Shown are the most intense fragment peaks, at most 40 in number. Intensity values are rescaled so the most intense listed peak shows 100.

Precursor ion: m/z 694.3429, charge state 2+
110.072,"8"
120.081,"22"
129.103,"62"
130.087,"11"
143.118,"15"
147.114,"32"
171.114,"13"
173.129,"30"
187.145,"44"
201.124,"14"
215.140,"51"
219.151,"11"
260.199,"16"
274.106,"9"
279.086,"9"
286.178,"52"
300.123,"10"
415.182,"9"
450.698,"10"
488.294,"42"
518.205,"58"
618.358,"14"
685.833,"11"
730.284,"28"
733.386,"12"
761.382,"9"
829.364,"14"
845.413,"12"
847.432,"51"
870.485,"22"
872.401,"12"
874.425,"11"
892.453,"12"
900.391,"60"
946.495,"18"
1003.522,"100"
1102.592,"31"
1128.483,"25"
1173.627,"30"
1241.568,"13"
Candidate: RMDDPDVAPMLK - near certain, 99%
PTMs: none
Theoretical neutral mass: 1386.6636 Da
Error: +5.5 ppm
Cleavages seen: 6 of 11
Source protein: Glycerol-3-phosphate dehydrogenase (C3Y92_12695, A0A4P6HLH1)
Protein positions: 239-250
Neutral mass: 1386.671 Da
Stretches of unproven order: R1-D4, P5-D6, P9-M10
Peak identities:
- 129.103: y1-H2O
- 900.391: b8
- 518.205: b4
- 488.294: y4
- 147.114: y1
- 730.284: b6
- 1128.483: b10
- 870.485: y8
- 260.199: y2
- 829.364: b7
- 1241.568: b11
- 872.401: a8
- 685.833: parent-NH3²⁺
- 130.087: y1-NH3
- 450.698: b8²⁺
- 415.182: b7²⁺
Likely co-fragmented peptide: TLAVGVNDTAGTIR (2+, m/z 694.38): b2 215.140, b3 286.178, y6 618.358, y7 733.386, y8 847.432, y9 946.495, y10 1003.522, y11 1102.592, y12 1173.627

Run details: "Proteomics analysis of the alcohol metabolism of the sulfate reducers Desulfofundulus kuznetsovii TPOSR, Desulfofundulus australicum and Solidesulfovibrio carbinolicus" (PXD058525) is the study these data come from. Sample details: material: cells; genotype: wild type; treatment: electron donor: methanol; dose: 20 mM; medium: sulfate basal medium with cobalt and vitamin B12; time: mid-exponential phase. Enzymatic digestion was performed using trypsin. Spectra from Orbitrap Exploris 480, fragmentation method HCD.